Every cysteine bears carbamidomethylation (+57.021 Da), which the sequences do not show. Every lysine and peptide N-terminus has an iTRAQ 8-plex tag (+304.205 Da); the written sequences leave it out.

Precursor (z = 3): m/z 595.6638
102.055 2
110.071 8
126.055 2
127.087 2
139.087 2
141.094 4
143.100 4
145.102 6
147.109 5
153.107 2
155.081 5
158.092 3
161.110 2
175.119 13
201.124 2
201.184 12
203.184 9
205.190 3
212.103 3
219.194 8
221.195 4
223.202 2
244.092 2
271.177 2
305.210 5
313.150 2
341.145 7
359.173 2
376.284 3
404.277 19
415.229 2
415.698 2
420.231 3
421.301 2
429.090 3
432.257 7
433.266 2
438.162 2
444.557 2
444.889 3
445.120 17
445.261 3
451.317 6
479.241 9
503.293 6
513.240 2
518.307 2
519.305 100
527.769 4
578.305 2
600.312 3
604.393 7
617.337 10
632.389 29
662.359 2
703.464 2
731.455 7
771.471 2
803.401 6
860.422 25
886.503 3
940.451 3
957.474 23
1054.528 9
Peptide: VDIVPPGGENAGSLR
How sure: 0.99
Formula: C70[13C]7H129N22[15N]O25; Monoisotopic mass: 1783.9735 Da; Bond coverage: 11 of 14; Protein: G protein-regulated inducer of neurite outgrowth 1 (Gprin1, A0A8I6AJM0); Position in protein: 172-186; Observed mass: 1783.970 Da
Identified fragments:
102.055 2 immonium E
110.071 8 ?
126.055 2 ?
127.087 2 int. PG-CO
139.087 2 ?
141.094 4 ?
143.100 4 ?
145.102 6 ?
147.109 5 ?
153.107 2 ?
155.081 5 int. PG
158.092 3 y1-NH3
161.110 2 ?
175.119 13 y1
201.124 2 int. SL
201.184 12 ?
203.184 9 ?
205.190 3 ?
212.103 3 int. PGG
219.194 8 ?
221.195 4 ?
223.202 2 ?
244.092 2 int. EN
271.177 2 y2-NH3
305.210 5 intact tag
313.150 2 ?
341.145 7 int. PGGE
359.173 2 ?
376.284 3 a1
404.277 19 b1
415.229 2 y4-NH3
415.698 2 ?
420.231 3 ?
421.301 2 ?
429.090 3 ?
432.257 7 y4
433.266 2 y4 isotope
438.162 2 ?
444.557 2 ?
444.889 3 ?
445.120 17 ?
445.261 3 ?
451.317 6 ?
479.241 9 y10++
503.293 6 y5
513.240 2 ?
518.307 2 ?
519.305 100 b2
527.769 4 y11++
578.305 2 ?
600.312 3 y6-NH3
604.393 7 a3
617.337 10 y6
632.389 29 b3
662.359 2 ?
703.464 2 a4
731.455 7 b4
771.471 2 ?
803.401 6 y8
860.422 25 y9
886.503 3 ?
940.451 3 y10-NH3
957.474 23 y10
1054.528 9 y11

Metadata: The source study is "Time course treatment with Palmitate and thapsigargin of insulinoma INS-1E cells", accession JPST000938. Sample source (organism): Rattus rattus. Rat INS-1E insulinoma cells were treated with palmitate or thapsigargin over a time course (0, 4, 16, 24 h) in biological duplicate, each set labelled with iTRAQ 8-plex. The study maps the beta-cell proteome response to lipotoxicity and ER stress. Experimental condition: material: INS-1E insulinoma cells; strain: INS-1E. Enzyme used for proteolysis: trypsin. Instrument: LTQ Orbitrap Velos (fragmentation by HCD).